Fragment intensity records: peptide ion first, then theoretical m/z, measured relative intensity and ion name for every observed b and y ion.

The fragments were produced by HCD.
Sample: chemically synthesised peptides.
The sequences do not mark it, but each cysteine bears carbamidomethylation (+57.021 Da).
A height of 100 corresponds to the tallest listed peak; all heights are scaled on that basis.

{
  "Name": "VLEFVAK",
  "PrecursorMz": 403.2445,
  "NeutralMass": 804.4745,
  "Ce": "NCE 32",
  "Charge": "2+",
  "data": {"147.1128": [52, "y1+"], "213.1598": [44, "b2+"], "218.1499": [84, "y2+"], "317.2183": [38, "y3+"], "464.2867": [37, "y4+"], "489.2708": [9, "b4+"], "593.3293": [100, "y5+"], "706.4134": [72, "y6+"]}
}

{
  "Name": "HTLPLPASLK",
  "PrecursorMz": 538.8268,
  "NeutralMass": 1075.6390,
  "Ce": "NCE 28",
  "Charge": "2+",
  "data": {"147.1128": [36, "y1+"], "239.1139": [82, "b2+"], "260.1969": [8, "y2+"], "330.1974": [3, "b6++"], "347.2289": [12, "y3+"], "352.1979": [21, "b3+"], "363.2314": [3, "y7++"], "365.7159": [3, "b7++"], "409.2320": [2, "b8++"], "418.2660": [5, "y4+"], "465.7740": [1, "b9++"], "515.3188": [42, "y5+"], "562.3348": [18, "b5+"], "628.4028": [3, "y6+"], "725.4556": [100, "y7+"], "730.4246": [7, "b7+"], "817.4567": [10, "b8+"], "838.5397": [70, "y8+"], "930.5407": [11, "b9+"], "939.5873": [44, "y9+"]}
}

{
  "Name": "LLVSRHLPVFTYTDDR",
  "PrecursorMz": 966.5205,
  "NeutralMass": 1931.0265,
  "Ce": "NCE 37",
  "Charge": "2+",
  "data": {"175.1190": [72, "y1+"], "227.1754": [24, "b2+"], "290.1459": [100, "y2+"], "405.1729": [5, "y3+"], "458.7900": [5, "b8++"], "508.3242": [7, "b9++"], "569.3770": [18, "b5+"], "581.8584": [4, "b10++"], "706.4359": [9, "b6+"], "819.5200": [22, "b7+"], "917.4000": [7, "y7+"], "1015.6411": [6, "b9+"], "1113.5211": [60, "y9+"], "1226.6052": [15, "y10+"], "1263.7572": [4, "b11+"], "1363.6641": [19, "y11+"], "1642.8951": [27, "b14+"], "1757.9221": [13, "b15+"]}
}